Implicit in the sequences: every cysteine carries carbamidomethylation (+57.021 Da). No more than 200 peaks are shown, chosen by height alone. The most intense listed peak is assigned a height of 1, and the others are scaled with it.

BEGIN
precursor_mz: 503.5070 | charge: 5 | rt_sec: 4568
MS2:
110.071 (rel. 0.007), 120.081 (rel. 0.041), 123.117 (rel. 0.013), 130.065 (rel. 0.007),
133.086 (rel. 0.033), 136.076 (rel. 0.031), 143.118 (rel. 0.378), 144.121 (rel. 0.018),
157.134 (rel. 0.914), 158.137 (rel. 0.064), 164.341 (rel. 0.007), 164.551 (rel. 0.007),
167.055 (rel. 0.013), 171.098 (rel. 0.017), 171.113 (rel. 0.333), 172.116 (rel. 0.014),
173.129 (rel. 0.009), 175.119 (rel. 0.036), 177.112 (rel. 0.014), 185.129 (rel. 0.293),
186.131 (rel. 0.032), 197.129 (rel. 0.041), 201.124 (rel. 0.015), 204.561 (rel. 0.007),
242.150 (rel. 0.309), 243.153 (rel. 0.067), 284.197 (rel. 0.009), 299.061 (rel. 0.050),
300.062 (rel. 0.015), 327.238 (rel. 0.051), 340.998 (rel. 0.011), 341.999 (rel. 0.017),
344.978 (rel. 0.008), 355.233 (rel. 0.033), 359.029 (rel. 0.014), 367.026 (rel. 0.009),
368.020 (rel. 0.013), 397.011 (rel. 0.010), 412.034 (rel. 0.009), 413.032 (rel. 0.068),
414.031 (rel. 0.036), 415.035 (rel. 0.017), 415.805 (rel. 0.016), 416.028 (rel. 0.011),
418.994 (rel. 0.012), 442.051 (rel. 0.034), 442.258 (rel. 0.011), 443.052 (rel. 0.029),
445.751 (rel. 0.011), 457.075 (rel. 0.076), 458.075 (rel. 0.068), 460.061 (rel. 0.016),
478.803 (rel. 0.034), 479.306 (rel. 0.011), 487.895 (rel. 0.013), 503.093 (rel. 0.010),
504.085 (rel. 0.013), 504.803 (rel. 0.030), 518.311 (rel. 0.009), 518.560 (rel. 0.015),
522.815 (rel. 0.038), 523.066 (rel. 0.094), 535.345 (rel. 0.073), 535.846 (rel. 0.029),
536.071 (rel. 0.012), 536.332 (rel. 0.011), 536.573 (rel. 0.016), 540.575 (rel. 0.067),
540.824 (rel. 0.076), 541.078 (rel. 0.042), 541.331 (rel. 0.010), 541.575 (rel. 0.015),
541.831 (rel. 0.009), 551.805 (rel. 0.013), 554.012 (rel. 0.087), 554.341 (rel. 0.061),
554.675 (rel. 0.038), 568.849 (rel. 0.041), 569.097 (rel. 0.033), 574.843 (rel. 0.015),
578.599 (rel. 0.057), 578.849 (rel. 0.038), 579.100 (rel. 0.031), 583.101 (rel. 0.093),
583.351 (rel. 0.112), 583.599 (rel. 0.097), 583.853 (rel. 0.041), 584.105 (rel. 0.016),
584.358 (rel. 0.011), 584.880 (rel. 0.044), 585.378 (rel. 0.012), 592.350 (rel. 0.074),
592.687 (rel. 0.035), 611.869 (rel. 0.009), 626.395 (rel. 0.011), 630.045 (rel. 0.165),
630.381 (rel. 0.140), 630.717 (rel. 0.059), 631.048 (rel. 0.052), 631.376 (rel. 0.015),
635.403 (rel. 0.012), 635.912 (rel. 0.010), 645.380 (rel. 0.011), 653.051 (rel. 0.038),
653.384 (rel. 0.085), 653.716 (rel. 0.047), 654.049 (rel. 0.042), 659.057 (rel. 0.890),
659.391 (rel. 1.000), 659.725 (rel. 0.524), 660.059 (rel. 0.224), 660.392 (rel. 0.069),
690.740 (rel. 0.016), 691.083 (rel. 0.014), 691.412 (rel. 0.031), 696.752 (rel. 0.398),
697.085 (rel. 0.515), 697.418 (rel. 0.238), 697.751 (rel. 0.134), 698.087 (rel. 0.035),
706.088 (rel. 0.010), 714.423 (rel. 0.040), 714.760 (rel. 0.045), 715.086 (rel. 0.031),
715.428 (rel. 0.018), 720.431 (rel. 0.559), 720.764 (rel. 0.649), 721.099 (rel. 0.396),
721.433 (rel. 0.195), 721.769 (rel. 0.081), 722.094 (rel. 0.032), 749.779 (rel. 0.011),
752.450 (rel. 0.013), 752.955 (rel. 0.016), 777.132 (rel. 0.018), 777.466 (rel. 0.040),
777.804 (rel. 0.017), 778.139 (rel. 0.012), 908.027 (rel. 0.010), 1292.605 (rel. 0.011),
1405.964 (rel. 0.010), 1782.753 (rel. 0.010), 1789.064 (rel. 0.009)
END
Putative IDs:
* ALGLAISLDRPHTVLTVIQAIRR - confident
Chemical formula: C112H197N35O30; Error: +0.8 ppm; Bonds covered: 14 of 22; Residues the ladder does not order: A1-L2, R10-H12, T16-A20, I21-R22
Explained peaks:
ion	m/z
imm(H)	110.071
int(LG-CO)	143.118
int(LG-CO) 13C	144.121
a2	157.134
a2 13C	158.137
int(LG)	171.113
int(LG) 13C	172.116
int(IS-CO)	173.129
y1	175.119
b2	185.129
b2 13C	186.131
int(IS)	201.124
b3	242.150
b3 13C	243.153
int(LGL)	284.197
a4	327.238
b4	355.233
y8++	478.803
y8++ 13C	479.306
y9++	535.345
y9++ 13C	535.846
y14+++	554.012
y10++	584.880
y10++ 13C	585.378
y15+++	592.350
y15+++ 13C	592.687
y16+++	630.045
y16+++ 13C	630.381
y16+++ 13C2	630.717
y16+++ 13C3	631.048
y11++	635.403
y17+++	659.057
y17+++ 13C	659.391
y17+++ 13C2	659.725
y17+++ 13C3	660.059
b20+++	690.740
y18+++	696.752
y18+++ 13C	697.085
y18+++ 13C2	697.418
y18+++ 13C3	697.751
y19+++	720.431
y19+++ 13C	720.764
y19+++ 13C2	721.099
y19+++ 13C3	721.433
y21+++	777.132
y21+++ 13C	777.466
y21+++ 13C2	777.804
y21+++ 13C3	778.139

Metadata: Origin (species): Homo sapiens. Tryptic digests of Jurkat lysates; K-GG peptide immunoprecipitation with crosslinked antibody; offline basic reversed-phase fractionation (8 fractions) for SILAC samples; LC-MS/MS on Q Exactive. Sample conditions: strain: Jurkat; extract: K-GG peptide immunoprecipitation; method: SILAC triple labelling (light/medium/heavy), basic reversed-phase fractionation; fraction: basic reversed-phase fraction 7. Enzyme: trypsin. Fragmentation was done with HCD.